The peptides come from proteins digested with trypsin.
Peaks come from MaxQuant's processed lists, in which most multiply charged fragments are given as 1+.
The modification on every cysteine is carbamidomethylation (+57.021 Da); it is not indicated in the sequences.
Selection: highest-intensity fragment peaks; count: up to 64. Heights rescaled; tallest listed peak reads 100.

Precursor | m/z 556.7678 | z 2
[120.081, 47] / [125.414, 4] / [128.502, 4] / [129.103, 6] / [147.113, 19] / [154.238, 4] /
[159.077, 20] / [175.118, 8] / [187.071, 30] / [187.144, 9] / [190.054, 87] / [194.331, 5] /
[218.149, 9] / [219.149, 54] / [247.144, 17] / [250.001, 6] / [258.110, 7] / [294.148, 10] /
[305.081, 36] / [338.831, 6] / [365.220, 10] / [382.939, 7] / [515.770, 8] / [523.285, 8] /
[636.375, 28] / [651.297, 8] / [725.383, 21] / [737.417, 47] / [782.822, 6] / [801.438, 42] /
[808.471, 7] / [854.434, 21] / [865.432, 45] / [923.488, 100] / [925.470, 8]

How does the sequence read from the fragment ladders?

The precursor appears at m/z 556.7678 with charge 2+; its neutral mass is 1111.521 Da.

From a start of water plus a proton (19.018), the y ions read from the C-terminal end:
y1 147.113: +128.095 = K
y2 218.149: +71.036 = A
y3 365.220: +147.071 = F
y5 523.285: +158.065 = perhaps A + S, or G + T (order unknown)
y6 636.375: +113.090 = L/I
y7 737.417: +101.042 = T
y8 808.471: +71.054 = A
y9 923.488: +115.017 = D
How far from the last y ion to MH+? 189.04 = M(+15.99) with the terminal +42.01

b series, N-terminal residue first, counted from a proton (1.007):
b1 190.054: +189.047 = M(+15.99) with the terminal +42.01
b2 305.081: +115.027 = D

So far the sequence reads (+42.01)-M(+15.99)DATL(158.065 Da)FAK, with masses in place of the unread parts. Mass does not tell L from I, so L stands for either.

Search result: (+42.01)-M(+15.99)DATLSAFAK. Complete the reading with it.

158.065: SA, 158.069 by calculation
Peptide mass: 1111.522 Da (calculated).

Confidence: near certain
Fragment matches:
147.113,y1 +K
218.149,y2 +A
365.220,y3 +F
523.285,y5 +SA
636.375,y6 +L
737.417,y7 +T
808.471,y8 +A
923.488,y9 +D
190.054,b1 +(+42.01)-M(+15.99)
305.081,b2 +D
129.103,y1-H2O
159.077,SA internal
187.071,DA internal
120.081,imm(F)